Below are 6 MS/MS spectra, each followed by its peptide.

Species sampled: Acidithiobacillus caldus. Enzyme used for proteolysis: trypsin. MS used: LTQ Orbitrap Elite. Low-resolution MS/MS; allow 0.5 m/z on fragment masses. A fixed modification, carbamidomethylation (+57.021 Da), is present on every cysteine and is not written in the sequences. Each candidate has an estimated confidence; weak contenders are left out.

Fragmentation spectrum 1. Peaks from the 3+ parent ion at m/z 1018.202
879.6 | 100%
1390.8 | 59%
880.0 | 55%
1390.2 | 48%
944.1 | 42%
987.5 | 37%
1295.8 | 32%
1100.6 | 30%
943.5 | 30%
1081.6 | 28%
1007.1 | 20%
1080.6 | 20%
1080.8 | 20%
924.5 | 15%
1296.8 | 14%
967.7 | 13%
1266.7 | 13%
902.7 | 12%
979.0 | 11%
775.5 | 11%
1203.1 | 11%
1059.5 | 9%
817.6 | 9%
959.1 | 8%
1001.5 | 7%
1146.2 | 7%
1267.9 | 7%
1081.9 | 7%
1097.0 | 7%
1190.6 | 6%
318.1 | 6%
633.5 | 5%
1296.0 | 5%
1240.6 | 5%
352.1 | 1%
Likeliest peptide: LGVDLENLLISQPDTGEQALEIADMLVR
How sure: 0.90
Competing matches: -
Peak labels:
879.6 | 100% [y16^2+]
1390.8 | 59% [unknown]
880.0 | 55% [unknown]
1390.2 | 48% [b26^2+]
944.1 | 42% [unknown]
987.5 | 37% [y18^2+]
1295.8 | 32% [b12]
1100.6 | 30% [unknown]
943.5 | 30% [y17^2+]
1081.6 | 28% [unknown]
1007.1 | 20% [unknown]
1080.6 | 20% [b10]
1080.8 | 20% [unknown]
924.5 | 15% [unknown]
1296.8 | 14% [unknown]
967.7 | 13% [b9]
1266.7 | 13% [unknown]
902.7 | 12% [unknown]
979.0 | 11% [unknown]
775.5 | 11% [unknown]
1203.1 | 11% [unknown]
1059.5 | 9% [y9]
817.6 | 9% [y7]
959.1 | 8% [unknown]
1001.5 | 7% [unknown]
1146.2 | 7% [unknown]
1267.9 | 7% [unknown]
1081.9 | 7% [unknown]
1097.0 | 7% [unknown]
1190.6 | 6% [unknown]
318.1 | 6% [unknown]
633.5 | 5% [y5]
1296.0 | 5% [unknown]
1240.6 | 5% [y11-18]
352.1 | 1% [unknown]

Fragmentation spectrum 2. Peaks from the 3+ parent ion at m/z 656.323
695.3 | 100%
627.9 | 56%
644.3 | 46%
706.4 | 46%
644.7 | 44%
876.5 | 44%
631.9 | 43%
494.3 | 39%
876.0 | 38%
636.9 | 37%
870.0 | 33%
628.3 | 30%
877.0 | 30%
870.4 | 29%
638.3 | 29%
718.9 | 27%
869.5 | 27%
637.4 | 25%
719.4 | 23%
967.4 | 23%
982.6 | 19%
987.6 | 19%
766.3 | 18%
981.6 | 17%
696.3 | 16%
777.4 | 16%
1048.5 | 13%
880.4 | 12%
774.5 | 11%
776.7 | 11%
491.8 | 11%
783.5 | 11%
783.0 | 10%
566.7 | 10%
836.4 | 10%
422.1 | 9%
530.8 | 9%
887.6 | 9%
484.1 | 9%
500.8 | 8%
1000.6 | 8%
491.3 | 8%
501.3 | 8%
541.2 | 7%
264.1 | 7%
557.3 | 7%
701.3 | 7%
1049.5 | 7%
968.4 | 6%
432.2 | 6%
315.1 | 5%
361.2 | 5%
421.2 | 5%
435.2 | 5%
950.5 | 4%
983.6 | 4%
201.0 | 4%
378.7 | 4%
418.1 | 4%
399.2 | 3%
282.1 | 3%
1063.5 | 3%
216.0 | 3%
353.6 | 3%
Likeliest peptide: EVFLRELLSNASDACDK
How sure: 0.99
Competing matches: -
Peak labels:
695.3 | 100% [y6]
627.9 | 56% [b11-18^2+]
644.3 | 46% [unknown]
706.4 | 46% [unknown]
644.7 | 44% [unknown]
876.5 | 44% [unknown]
631.9 | 43% [unknown]
494.3 | 39% [unknown]
876.0 | 38% [unknown]
636.9 | 37% [b11^2+]
870.0 | 33% [y15^2+]
628.3 | 30% [unknown]
877.0 | 30% [unknown]
870.4 | 29% [unknown]
638.3 | 29% [unknown]
718.9 | 27% [unknown]
869.5 | 27% [b7-18]
637.4 | 25% [unknown]
719.4 | 23% [unknown]
967.4 | 23% [y9]
982.6 | 19% [b8-18]
987.6 | 19% [unknown]
766.3 | 18% [y7]
981.6 | 17% [unknown]
696.3 | 16% [y6 iso1]
777.4 | 16% [unknown]
1048.5 | 13% [unknown]
880.4 | 12% [y8]
774.5 | 11% [b6]
776.7 | 11% [unknown]
491.8 | 11% [b8-18^2+]
783.5 | 11% [unknown]
783.0 | 10% [unknown]
566.7 | 10% [unknown]
836.4 | 10% [unknown]
422.1 | 9% [y3]
530.8 | 9% [unknown]
887.6 | 9% [b7]
484.1 | 9% [y9^2+]
500.8 | 8% [b8^2+]
1000.6 | 8% [b8]
491.3 | 8% [unknown]
501.3 | 8% [unknown]
541.2 | 7% [unknown]
264.1 | 7% [unknown]
557.3 | 7% [unknown]
701.3 | 7% [unknown]
1049.5 | 7% [unknown]
968.4 | 6% [y9 iso1]
432.2 | 6% [unknown]
315.1 | 5% [unknown]
361.2 | 5% [unknown]
421.2 | 5% [unknown]
435.2 | 5% [unknown]
950.5 | 4% [unknown]
983.6 | 4% [unknown]
201.0 | 4% [a2]
378.7 | 4% [unknown]
418.1 | 4% [unknown]
399.2 | 3% [unknown]
282.1 | 3% [unknown]
1063.5 | 3% [y10-17]
216.0 | 3% [unknown]
353.6 | 3% [unknown]

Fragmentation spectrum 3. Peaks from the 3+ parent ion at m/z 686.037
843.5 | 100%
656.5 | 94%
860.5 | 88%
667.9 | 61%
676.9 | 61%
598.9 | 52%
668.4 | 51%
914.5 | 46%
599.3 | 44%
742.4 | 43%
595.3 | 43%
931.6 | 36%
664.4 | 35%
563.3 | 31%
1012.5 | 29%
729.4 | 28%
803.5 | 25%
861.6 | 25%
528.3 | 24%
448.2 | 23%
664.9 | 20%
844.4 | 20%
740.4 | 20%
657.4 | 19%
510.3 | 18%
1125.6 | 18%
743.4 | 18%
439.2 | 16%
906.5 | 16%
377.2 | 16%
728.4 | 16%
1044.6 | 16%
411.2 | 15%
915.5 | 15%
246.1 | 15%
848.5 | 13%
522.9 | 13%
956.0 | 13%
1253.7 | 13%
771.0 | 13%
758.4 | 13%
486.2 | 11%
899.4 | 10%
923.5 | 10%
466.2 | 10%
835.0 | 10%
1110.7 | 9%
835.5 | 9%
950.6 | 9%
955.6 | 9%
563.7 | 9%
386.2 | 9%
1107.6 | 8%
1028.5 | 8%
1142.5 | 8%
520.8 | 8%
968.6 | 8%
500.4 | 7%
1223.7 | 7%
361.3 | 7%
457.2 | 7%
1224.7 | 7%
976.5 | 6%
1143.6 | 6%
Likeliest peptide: GVEEALENGIIAGFPVVDVK
How sure: 0.99
Competing matches: -
Peak labels:
843.5 | 100% [y8-17]
656.5 | 94% [y6]
860.5 | 88% [y8]
667.9 | 61% [unknown]
676.9 | 61% [unknown]
598.9 | 52% [b12^2+]
668.4 | 51% [unknown]
914.5 | 46% [y9-17]
599.3 | 44% [b6]
742.4 | 43% [unknown]
595.3 | 43% [unknown]
931.6 | 36% [y9]
664.4 | 35% [unknown]
563.3 | 31% [b11^2+]
1012.5 | 29% [b10]
729.4 | 28% [y14^2+]
803.5 | 25% [y7]
861.6 | 25% [y8 iso1]
528.3 | 24% [unknown]
448.2 | 23% [unknown]
664.9 | 20% [y13^2+]
844.4 | 20% [y8-17 iso1]
740.4 | 20% [b15-18^2+]
657.4 | 19% [y6 iso1]
510.3 | 18% [unknown]
1125.6 | 18% [b11]
743.4 | 18% [unknown]
439.2 | 16% [unknown]
906.5 | 16% [unknown]
377.2 | 16% [unknown]
728.4 | 16% [b7]
1044.6 | 16% [y10]
411.2 | 15% [unknown]
915.5 | 15% [y9-17 iso1]
246.1 | 15% [y2]
848.5 | 13% [b17^2+]
522.9 | 13% [y10^2+]
956.0 | 13% [unknown]
1253.7 | 13% [b13]
771.0 | 13% [unknown]
758.4 | 13% [unknown]
486.2 | 11% [b5]
899.4 | 10% [b9]
923.5 | 10% [unknown]
466.2 | 10% [unknown]
835.0 | 10% [unknown]
1110.7 | 9% [unknown]
835.5 | 9% [unknown]
950.6 | 9% [y18^2+]
955.6 | 9% [b19^2+]
563.7 | 9% [unknown]
386.2 | 9% [unknown]
1107.6 | 8% [b11-18]
1028.5 | 8% [unknown]
1142.5 | 8% [unknown]
520.8 | 8% [unknown]
968.6 | 8% [unknown]
500.4 | 7% [unknown]
1223.7 | 7% [unknown]
361.3 | 7% [y3]
457.2 | 7% [unknown]
1224.7 | 7% [unknown]
976.5 | 6% [unknown]
1143.6 | 6% [unknown]

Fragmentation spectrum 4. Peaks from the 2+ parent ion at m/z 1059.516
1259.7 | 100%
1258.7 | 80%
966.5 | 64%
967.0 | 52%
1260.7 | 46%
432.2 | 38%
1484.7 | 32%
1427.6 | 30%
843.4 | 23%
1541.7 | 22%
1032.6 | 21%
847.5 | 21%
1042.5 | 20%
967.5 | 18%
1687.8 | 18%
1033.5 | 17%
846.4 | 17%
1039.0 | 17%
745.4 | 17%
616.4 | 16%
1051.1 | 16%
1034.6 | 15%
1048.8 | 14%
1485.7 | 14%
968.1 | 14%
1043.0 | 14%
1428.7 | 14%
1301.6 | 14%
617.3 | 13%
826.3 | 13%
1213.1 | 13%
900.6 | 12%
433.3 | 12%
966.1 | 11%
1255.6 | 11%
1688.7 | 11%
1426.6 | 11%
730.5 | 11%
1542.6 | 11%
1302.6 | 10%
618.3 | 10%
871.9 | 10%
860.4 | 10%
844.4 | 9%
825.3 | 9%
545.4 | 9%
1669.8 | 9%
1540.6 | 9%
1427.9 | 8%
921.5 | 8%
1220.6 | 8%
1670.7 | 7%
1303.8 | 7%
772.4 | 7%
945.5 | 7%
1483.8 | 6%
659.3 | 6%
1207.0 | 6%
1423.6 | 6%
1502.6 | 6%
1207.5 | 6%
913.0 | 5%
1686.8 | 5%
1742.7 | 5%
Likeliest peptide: YNVSNGGPAPESVTEAIWAR
How sure: 0.99
Competing matches: -
Peak labels:
1259.7 | 100% [unknown]
1258.7 | 80% [y11]
966.5 | 64% [unknown]
967.0 | 52% [unknown]
1260.7 | 46% [unknown]
432.2 | 38% [y3]
1484.7 | 32% [b15-18]
1427.6 | 30% [unknown]
843.4 | 23% [b9-17]
1541.7 | 22% [unknown]
1032.6 | 21% [y9]
847.5 | 21% [unknown]
1042.5 | 20% [unknown]
967.5 | 18% [unknown]
1687.8 | 18% [unknown]
1033.5 | 17% [y9 iso1]
846.4 | 17% [y7]
1039.0 | 17% [unknown]
745.4 | 17% [y6]
616.4 | 16% [y5]
1051.1 | 16% [unknown]
1034.6 | 15% [unknown]
1048.8 | 14% [unknown]
1485.7 | 14% [unknown]
968.1 | 14% [unknown]
1043.0 | 14% [unknown]
1428.7 | 14% [unknown]
1301.6 | 14% [unknown]
617.3 | 13% [unknown]
826.3 | 13% [unknown]
1213.1 | 13% [unknown]
900.6 | 12% [unknown]
433.3 | 12% [y3 iso1]
966.1 | 11% [unknown]
1255.6 | 11% [b13-17]
1688.7 | 11% [unknown]
1426.6 | 11% [y13]
730.5 | 11% [unknown]
1542.6 | 11% [unknown]
1302.6 | 10% [unknown]
618.3 | 10% [unknown]
871.9 | 10% [y17^2+]
860.4 | 10% [b9]
844.4 | 9% [b9-17 iso1]
825.3 | 9% [unknown]
545.4 | 9% [y4]
1669.8 | 9% [b17-17]
1540.6 | 9% [unknown]
1427.9 | 8% [unknown]
921.5 | 8% [unknown]
1220.6 | 8% [unknown]
1670.7 | 7% [b17-17 iso1]
1303.8 | 7% [unknown]
772.4 | 7% [b8-17]
945.5 | 7% [y8]
1483.8 | 6% [y14]
659.3 | 6% [unknown]
1207.0 | 6% [unknown]
1423.6 | 6% [unknown]
1502.6 | 6% [b15]
1207.5 | 6% [unknown]
913.0 | 5% [unknown]
1686.8 | 5% [b17]
1742.7 | 5% [unknown]

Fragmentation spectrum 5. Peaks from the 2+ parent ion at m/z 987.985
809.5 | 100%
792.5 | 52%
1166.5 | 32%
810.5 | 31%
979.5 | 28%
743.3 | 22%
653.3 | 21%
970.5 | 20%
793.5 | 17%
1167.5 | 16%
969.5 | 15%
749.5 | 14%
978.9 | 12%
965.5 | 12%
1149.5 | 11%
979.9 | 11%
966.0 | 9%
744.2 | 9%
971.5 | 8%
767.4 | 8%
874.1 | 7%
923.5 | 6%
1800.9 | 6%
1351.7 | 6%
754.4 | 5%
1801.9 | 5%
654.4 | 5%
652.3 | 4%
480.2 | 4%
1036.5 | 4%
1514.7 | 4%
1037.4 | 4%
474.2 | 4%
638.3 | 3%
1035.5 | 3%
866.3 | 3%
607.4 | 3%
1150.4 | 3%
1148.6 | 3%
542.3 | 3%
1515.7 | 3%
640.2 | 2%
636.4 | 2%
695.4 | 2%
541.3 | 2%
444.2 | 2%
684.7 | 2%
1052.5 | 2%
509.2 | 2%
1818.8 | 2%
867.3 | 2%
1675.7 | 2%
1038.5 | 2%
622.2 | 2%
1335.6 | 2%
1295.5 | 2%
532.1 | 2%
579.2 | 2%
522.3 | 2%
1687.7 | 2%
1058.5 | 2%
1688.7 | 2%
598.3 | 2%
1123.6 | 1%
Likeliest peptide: VALCYGQMNEPPGNRLR
How sure: 0.99
Competing matches: -
Peak labels:
809.5 | 100% [y7]
792.5 | 52% [b7]
1166.5 | 32% [b10]
810.5 | 31% [y7 iso1]
979.5 | 28% [unknown]
743.3 | 22% [unknown]
653.3 | 21% [unknown]
970.5 | 20% [unknown]
793.5 | 17% [b7 iso1]
1167.5 | 16% [b10 iso1]
969.5 | 15% [unknown]
749.5 | 14% [unknown]
978.9 | 12% [p-18^2+]
965.5 | 12% [unknown]
1149.5 | 11% [b10-17]
979.9 | 11% [unknown]
966.0 | 9% [unknown]
744.2 | 9% [unknown]
971.5 | 8% [unknown]
767.4 | 8% [unknown]
874.1 | 7% [unknown]
923.5 | 6% [b8]
1800.9 | 6% [b16]
1351.7 | 6% [y12-17]
754.4 | 5% [unknown]
1801.9 | 5% [b16 iso1]
654.4 | 5% [unknown]
652.3 | 4% [unknown]
480.2 | 4% [unknown]
1036.5 | 4% [unknown]
1514.7 | 4% [unknown]
1037.4 | 4% [b9]
474.2 | 4% [unknown]
638.3 | 3% [unknown]
1035.5 | 3% [y9-17]
866.3 | 3% [unknown]
607.4 | 3% [b5]
1150.4 | 3% [b10-17 iso1]
1148.6 | 3% [b10-18]
542.3 | 3% [unknown]
1515.7 | 3% [unknown]
640.2 | 2% [unknown]
636.4 | 2% [a6]
695.4 | 2% [y6-17]
541.3 | 2% [y4-17]
444.2 | 2% [b4]
684.7 | 2% [unknown]
1052.5 | 2% [y9]
509.2 | 2% [unknown]
1818.8 | 2% [unknown]
867.3 | 2% [unknown]
1675.7 | 2% [unknown]
1038.5 | 2% [b9 iso1]
622.2 | 2% [unknown]
1335.6 | 2% [unknown]
1295.5 | 2% [unknown]
532.1 | 2% [unknown]
579.2 | 2% [unknown]
522.3 | 2% [unknown]
1687.7 | 2% [b15]
1058.5 | 2% [unknown]
1688.7 | 2% [b15 iso1]
598.3 | 2% [y5-17]
1123.6 | 1% [unknown]

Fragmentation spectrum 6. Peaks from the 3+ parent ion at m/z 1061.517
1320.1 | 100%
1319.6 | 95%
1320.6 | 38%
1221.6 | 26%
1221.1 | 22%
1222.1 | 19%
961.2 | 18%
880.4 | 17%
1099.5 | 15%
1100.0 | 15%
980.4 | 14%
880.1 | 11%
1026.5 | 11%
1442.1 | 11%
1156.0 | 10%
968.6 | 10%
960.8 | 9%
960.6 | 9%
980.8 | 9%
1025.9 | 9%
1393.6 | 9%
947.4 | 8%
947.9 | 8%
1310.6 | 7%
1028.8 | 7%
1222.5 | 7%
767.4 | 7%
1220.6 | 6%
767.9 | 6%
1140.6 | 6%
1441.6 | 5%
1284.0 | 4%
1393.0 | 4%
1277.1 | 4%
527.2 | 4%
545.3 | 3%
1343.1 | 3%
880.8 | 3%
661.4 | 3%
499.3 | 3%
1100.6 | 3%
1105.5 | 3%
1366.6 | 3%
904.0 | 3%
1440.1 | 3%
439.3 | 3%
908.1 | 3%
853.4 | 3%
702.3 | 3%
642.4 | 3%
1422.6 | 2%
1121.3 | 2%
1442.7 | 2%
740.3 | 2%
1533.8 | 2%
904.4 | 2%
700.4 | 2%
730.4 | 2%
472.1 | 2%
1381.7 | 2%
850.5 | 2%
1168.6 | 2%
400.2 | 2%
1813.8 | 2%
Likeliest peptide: VGSGPFPTELFDETGDFLAQRGAEVGATTGR
How sure: 0.90
Competing matches: -
Peak labels:
1320.1 | 100% [y25^2+]
1319.6 | 95% [unknown]
1320.6 | 38% [unknown]
1221.6 | 26% [unknown]
1221.1 | 22% [unknown]
1222.1 | 19% [unknown]
961.2 | 18% [unknown]
880.4 | 17% [y25^3+]
1099.5 | 15% [y21^2+]
1100.0 | 15% [unknown]
980.4 | 14% [unknown]
880.1 | 11% [unknown]
1026.5 | 11% [unknown]
1442.1 | 11% [y27^2+]
1156.0 | 10% [y22^2+]
968.6 | 10% [y19^2+]
960.8 | 9% [unknown]
960.6 | 9% [unknown]
980.8 | 9% [y28^3+]
1025.9 | 9% [y20^2+]
1393.6 | 9% [y26^2+]
947.4 | 8% [unknown]
947.9 | 8% [unknown]
1310.6 | 7% [unknown]
1028.8 | 7% [unknown]
1222.5 | 7% [unknown]
767.4 | 7% [y15^2+]
1220.6 | 6% [y23^2+]
767.9 | 6% [unknown]
1140.6 | 6% [unknown]
1441.6 | 5% [unknown]
1284.0 | 4% [unknown]
1393.0 | 4% [unknown]
1277.1 | 4% [unknown]
527.2 | 4% [b6-18]
545.3 | 3% [unknown]
1343.1 | 3% [unknown]
880.8 | 3% [unknown]
661.4 | 3% [y7]
499.3 | 3% [unknown]
1100.6 | 3% [unknown]
1105.5 | 3% [unknown]
1366.6 | 3% [unknown]
904.0 | 3% [y18^2+]
1440.1 | 3% [unknown]
439.3 | 3% [unknown]
908.1 | 3% [unknown]
853.4 | 3% [y17^2+]
702.3 | 3% [unknown]
642.4 | 3% [b7]
1422.6 | 2% [unknown]
1121.3 | 2% [unknown]
1442.7 | 2% [unknown]
740.3 | 2% [unknown]
1533.8 | 2% [y15]
904.4 | 2% [unknown]
700.4 | 2% [unknown]
730.4 | 2% [unknown]
472.1 | 2% [unknown]
1381.7 | 2% [unknown]
850.5 | 2% [unknown]
1168.6 | 2% [unknown]
400.2 | 2% [unknown]
1813.8 | 2% [unknown]